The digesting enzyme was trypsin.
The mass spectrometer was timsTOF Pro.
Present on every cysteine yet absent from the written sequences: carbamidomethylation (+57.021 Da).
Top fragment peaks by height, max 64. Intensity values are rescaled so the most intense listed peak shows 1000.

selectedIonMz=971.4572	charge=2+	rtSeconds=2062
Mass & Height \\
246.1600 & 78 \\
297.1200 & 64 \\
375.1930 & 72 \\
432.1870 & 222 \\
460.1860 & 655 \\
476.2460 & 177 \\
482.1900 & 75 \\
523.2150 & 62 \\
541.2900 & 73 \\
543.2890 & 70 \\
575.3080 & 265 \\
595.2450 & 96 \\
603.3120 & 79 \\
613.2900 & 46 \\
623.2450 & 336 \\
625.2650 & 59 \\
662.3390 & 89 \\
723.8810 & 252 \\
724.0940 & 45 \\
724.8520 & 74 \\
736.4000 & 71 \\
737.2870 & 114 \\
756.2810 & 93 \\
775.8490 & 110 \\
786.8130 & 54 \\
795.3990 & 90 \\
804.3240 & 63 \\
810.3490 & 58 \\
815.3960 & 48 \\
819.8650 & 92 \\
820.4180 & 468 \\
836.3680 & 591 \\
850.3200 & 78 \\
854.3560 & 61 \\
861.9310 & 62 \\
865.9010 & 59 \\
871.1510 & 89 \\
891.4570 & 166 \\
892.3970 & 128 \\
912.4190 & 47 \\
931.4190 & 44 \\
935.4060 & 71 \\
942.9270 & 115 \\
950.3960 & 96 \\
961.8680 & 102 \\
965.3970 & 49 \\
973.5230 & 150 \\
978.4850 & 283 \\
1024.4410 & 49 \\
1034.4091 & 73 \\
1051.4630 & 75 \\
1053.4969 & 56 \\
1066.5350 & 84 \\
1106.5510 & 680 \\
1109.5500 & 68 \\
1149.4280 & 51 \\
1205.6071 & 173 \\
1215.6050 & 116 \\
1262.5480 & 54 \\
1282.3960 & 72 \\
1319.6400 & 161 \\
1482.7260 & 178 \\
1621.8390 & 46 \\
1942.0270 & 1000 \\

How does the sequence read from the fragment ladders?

For the precursor at m/z 971.4572 in charge state 2+, the neutral mass is 1940.900 Da.

y series, C-terminal end first, starting from the mass of water plus a proton (19.018):
y2 246.1600: +227.1422 = possibly A + R, or L/I + N, or Q + V
y3 375.1930: +129.0330 = E
y4 476.2460: +101.0530 = T
y5 575.3080: +99.0620 = V
y6 662.3390: +87.0310 = S
y8 820.4180: +158.0790 = possibly A + S, or G + T
y9 891.4570: +71.0390 = A
y10 978.4850: +87.0280 = S
y11 1106.5510: +128.0660 = Q
y12 1205.6071: +99.0561 = V
y13 1319.6400: +114.0329 = N
From the final y ion to the whole peptide (MH+): 622.27 = a stretch that the mass alone does not identify

Series: b; read from: N-terminus; start: a proton (1.007):
b ion 297.1200: +296.1127 = a stretch that the mass alone does not identify
b ion 460.1860: +163.0660 = Y
b ion 623.2450: +163.0590 = Y
b ion 737.2870: +114.0420 = N
b ion 836.3680: +99.0810 = V
b ion 1051.4630: +215.0950 = possibly N + T, or Q + S

Result: [gap 296.1127]YYNVQSA[gap 158.0790]SVTE[gap 227.1422], incomplete where a mass is shown.

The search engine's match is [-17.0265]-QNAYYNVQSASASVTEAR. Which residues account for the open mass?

296.1127 = [-17.0265]-QNA (calculated 296.112)
158.0790 = SA (calculated 158.069)
227.1422 = AR (calculated 227.138)
The peptide's calculated mass is 1940.886 Da.

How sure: confident, 99%
Peak labels: 246.1600 (y2); 297.1200 (b3); 375.1930 (y3); 432.1870 (a4); 460.1860 (b4); 476.2460 (y4); 575.3080 (y5); 603.3120 (y12++); 623.2450 (b5); 662.3390 (y6); 737.2870 (b6); 820.4180 (y8); 836.3680 (b7); 891.4570 (y9); 978.4850 (y10); 1034.4091 (b9-NH3); 1051.4630 (b9); 1106.5510 (y11); 1205.6071 (y12); 1262.5480 (b12-H2O); 1319.6400 (y13); 1482.7260 (y14)